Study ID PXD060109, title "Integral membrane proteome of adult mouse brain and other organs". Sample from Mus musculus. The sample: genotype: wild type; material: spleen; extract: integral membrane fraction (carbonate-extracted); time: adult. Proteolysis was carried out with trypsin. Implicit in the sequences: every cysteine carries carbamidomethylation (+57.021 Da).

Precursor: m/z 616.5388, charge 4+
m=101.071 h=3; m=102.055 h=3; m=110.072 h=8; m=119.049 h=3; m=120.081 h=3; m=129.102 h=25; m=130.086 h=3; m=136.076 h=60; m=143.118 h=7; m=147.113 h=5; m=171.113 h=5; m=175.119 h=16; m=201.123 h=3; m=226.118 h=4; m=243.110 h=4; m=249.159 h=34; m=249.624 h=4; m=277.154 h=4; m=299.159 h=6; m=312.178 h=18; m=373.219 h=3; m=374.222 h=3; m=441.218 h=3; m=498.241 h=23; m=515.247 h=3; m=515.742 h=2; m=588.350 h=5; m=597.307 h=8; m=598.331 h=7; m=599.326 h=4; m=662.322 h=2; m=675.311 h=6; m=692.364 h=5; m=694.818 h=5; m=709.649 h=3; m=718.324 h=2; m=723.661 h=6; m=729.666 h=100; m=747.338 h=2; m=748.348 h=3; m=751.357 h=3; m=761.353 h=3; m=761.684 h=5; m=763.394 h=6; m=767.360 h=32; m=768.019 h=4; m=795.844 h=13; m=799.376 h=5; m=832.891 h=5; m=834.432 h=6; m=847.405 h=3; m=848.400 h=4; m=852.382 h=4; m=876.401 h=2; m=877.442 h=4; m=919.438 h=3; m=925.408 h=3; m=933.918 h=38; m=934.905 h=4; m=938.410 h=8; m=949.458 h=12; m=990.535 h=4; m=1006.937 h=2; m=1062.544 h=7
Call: YIYNREEYVRYDSDVGEHR (near certain)
Modifications: none; Chemical formula: C108H155N31O36; Theoretical neutral mass: 2462.1251 Da; Mass error: +0.4 ppm; Bonds covered: 11 of 18; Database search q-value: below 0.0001; Order not fixed by the main ion series: N4-E7, Y8-D12
Fragment ions:
102.055 imm E
110.072 imm H
136.076 imm Y
175.119 y1
249.159 a2
249.624 y4(2+)
277.154 b2
299.159 y5(2+)
312.178 y2
441.218 y3
498.241 y4
597.307 y5
675.311 y16(3+)
729.666 y17(3+)
748.348 y12(2+)
767.360 y18(3+)
799.376 y7
832.891 b12(2+)
876.401 b13(2+)
925.408 b14-NH3(2+)
933.918 b14(2+)